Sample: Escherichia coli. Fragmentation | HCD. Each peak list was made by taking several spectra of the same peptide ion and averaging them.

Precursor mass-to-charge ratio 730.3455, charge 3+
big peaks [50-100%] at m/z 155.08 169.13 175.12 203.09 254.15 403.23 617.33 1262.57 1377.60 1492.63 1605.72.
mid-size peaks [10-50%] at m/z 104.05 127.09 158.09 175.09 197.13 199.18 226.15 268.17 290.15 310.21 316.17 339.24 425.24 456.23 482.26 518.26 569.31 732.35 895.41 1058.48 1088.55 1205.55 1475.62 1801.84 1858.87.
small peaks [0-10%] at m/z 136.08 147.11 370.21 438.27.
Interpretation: M(ox)AIGPVIDNGFYYDVDLDR - high, 95%
Chemical formula: C98H145N23O32S
Ion assignments:
104.05: imm M
136.08: imm Y
155.08: b2-64
158.09: y1-17
175.12: y1
254.15: int. GPV
268.17: b3-64
290.15: y2
310.21: int. PVI
403.23: y3
425.24: int. PVID
518.26: y4
617.33: y5
732.35: y6
895.41: y7
1058.48: y8
1205.55: y9
1262.57: y10